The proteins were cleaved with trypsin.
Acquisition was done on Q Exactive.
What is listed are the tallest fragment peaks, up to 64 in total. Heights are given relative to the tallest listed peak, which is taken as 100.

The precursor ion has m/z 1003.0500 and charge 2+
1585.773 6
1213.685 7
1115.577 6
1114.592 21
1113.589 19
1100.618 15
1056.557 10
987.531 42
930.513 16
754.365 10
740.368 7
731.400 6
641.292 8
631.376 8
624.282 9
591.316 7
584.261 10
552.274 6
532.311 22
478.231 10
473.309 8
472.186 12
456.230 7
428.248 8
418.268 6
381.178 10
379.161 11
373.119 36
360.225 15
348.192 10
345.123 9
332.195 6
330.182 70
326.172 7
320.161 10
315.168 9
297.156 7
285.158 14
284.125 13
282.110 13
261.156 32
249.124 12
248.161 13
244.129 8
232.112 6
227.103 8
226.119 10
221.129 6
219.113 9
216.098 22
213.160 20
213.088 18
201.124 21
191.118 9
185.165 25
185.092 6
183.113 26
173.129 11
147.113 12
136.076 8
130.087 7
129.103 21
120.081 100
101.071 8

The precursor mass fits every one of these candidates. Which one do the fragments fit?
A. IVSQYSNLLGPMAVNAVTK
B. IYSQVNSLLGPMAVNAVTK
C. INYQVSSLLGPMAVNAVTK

IVSQYSNLLGPMAVNAVTK, candidate A.

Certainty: strong, 90%
Ions assigned: 147.113: y1, 248.161: y2, 418.268: y4, 532.311: y5, 631.376: y6, 930.513: y9, 987.531: y10, 1100.618: y11, 1213.685: y12, 213.160: b2, 428.248: b4, 591.316: b5, 129.103: y1-H2O, 130.087: y1-NH3, 185.165: a2, 285.158: internal AVN, 297.156: internal VSQ-H2O, 315.168: internal VSQ, 379.161: internal SQY, 478.231: internal VSQY, 101.071: immonium Q, 136.076: immonium Y